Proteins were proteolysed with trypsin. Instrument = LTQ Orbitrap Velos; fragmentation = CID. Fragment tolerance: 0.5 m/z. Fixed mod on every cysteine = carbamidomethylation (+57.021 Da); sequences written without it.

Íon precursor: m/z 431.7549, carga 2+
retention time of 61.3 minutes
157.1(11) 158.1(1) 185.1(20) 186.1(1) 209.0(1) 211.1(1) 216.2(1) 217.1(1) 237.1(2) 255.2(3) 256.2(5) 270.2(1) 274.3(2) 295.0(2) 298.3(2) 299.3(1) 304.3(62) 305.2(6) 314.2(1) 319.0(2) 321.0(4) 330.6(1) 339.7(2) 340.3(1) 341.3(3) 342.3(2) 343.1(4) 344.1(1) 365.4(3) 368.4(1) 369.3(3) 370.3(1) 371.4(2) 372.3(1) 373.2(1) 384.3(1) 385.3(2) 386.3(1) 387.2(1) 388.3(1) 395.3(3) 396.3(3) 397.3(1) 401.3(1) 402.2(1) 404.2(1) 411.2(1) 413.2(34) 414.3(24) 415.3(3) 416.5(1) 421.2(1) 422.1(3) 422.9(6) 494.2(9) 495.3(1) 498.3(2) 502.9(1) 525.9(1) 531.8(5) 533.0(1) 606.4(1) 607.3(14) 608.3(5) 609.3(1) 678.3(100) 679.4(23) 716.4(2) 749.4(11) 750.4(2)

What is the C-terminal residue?
K = lysine.

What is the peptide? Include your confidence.
LAALEFAK
Certainty: firm, 99%

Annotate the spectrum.
157.1	a2
185.1	b2
256.2	b3
304.3	y5^2+
339.7	y6^2+
369.3	b4
422.9	prec-H2O^2+
494.2	y4
495.3	y4 iso1
607.3	y5
608.3	y5 iso1
678.3	y6
679.4	y6 iso1
749.4	y7
750.4	y7 iso1

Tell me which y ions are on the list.
y4, y5, y6 and y7.